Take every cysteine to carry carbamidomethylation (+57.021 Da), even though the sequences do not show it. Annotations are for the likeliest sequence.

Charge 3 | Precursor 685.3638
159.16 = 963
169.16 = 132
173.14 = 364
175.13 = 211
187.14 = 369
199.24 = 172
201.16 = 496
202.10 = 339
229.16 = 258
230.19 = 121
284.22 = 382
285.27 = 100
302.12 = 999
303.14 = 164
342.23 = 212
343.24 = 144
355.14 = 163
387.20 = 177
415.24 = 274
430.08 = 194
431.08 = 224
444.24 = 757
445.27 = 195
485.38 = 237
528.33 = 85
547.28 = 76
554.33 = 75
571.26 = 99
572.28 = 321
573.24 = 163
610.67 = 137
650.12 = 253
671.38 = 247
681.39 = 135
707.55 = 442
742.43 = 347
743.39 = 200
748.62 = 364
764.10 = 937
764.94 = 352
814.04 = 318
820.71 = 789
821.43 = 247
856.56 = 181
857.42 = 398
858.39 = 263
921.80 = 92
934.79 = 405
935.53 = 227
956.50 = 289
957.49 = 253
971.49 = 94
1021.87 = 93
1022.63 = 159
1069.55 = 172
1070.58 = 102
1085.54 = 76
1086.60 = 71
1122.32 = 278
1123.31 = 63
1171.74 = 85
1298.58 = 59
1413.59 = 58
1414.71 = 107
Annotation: 159.16 = a2+, 169.16 = b2-H2O+, 175.13 = y1+, 187.14 = b2+, 284.22 = b3-H2O+, 302.12 = b3+, 387.20 = a4+, 415.24 = b4+, 444.24 = y4+, 445.27 = y4+ iso1, 528.33 = b5+, 547.28 = y15+++, 554.33 = y5-H2O+, 572.28 = y5+, 573.24 = y5+ iso1, 650.12 = y12++, 671.38 = y6+, 707.55 = y13++, 742.43 = y7+, 743.39 = y7+ iso1, 764.10 = y14++, 820.71 = y15++, 857.42 = y8+, 858.39 = y8+ iso1, 934.79 = y17++, 956.50 = y9+, 1069.55 = y10+, 1070.58 = y10+ iso1, 1298.58 = y12+, 1413.59 = y13+
Putative peptide: SVDIILDNDLVDAVKPGDR - 99%
Modifications: none
Chemical formula: C88H148N24O32
Theoretical neutral mass: 2053.0691 Da
Mass error: +0.2 ppm
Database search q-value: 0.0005
From protein: DNA replication licensing factor MCM3 (mcm3, Q5RIC5)
Protein positions: 215-233
Organism: Danio rerio
Precursor neutral mass: 2053.070 Da
Residues the ladder does not order: S1-V2, N8-D9, P16-D18

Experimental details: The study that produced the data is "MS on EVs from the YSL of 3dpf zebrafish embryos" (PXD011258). Taxonomy: Danio rerio. Experimental condition: material: extracellular vesicles. The enzyme used for digestion was trypsin. MS instrument: LTQ Orbitrap | fragmentation: HCD. Fragment m/z values are accurate only to about 0.5.